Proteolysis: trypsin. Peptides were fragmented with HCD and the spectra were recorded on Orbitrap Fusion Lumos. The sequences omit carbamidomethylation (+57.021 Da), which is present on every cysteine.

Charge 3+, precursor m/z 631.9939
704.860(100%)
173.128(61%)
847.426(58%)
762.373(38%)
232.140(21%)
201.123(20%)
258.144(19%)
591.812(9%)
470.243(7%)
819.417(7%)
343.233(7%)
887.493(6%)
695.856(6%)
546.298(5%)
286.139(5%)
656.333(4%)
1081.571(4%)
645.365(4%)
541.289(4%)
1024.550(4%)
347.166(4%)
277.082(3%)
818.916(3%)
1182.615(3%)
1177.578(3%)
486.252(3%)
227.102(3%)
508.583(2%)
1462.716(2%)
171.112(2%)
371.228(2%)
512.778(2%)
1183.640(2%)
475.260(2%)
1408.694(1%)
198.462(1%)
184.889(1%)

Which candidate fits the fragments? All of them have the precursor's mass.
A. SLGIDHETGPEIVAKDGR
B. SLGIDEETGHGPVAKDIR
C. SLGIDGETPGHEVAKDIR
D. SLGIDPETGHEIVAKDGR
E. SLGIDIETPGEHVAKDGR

Option D. Matches among the b and y ions: 15 for A, 9 for B, 11 for C, 21 for D and 14 for E.

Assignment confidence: very strong
Peak identities: 171.112 -> internal LG, 173.128 -> a2+, 201.123 -> b2+, 227.102 -> internal PE, 232.140 -> y2+, 258.144 -> b3+, 286.139 -> internal GID, 343.233 -> a4+, 347.166 -> y3+, 371.228 -> b4+, 475.260 -> y4+, 486.252 -> b5+, 512.778 -> y9++, 541.289 -> y10++, 546.298 -> y5+, 591.812 -> y11++, 645.365 -> y6+, 656.333 -> y12++, 695.856 -> y13-H2O++, 704.860 -> y13++, 762.373 -> y14++, 818.916 -> y15++, 847.426 -> y16++, 887.493 -> y8+, 1024.550 -> y9+, 1081.571 -> y10+, 1182.615 -> y11+